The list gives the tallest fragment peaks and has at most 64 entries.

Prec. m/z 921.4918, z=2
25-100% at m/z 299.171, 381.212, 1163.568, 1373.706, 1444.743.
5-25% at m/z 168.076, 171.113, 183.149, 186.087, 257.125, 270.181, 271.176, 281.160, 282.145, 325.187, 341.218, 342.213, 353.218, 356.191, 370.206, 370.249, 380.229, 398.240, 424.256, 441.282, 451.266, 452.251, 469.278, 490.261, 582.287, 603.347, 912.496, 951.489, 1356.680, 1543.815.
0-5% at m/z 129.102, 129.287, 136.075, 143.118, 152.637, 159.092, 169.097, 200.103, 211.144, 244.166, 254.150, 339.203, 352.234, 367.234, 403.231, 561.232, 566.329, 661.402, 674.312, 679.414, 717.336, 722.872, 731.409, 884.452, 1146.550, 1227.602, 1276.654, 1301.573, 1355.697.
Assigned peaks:
  403.231 y4
  490.261 y5
  603.347 y6
  731.409 y7
  951.489 y9
  186.087 b2
  129.102 y1-H2O
  168.076 b2-H2O
  912.496 p-H2O^2+
  136.075 imm Y
Sequence: QGVVAPIPEGYQLSANAK
Probability correct: 65%
Neutral mass: 1840.969 Da

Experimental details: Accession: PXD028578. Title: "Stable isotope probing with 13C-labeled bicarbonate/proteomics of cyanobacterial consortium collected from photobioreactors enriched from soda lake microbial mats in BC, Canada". The sample comes from Phormidium sp. OSCR. Recorded for this sample: material: cell pellet; treatment: 13C-bicarbonate (2% 13C); setting: stirred photobioreactor, 16:8 h light:dark. The protease here was trypsin. Fragment spectra were generated by HCD and measured on Q Exactive.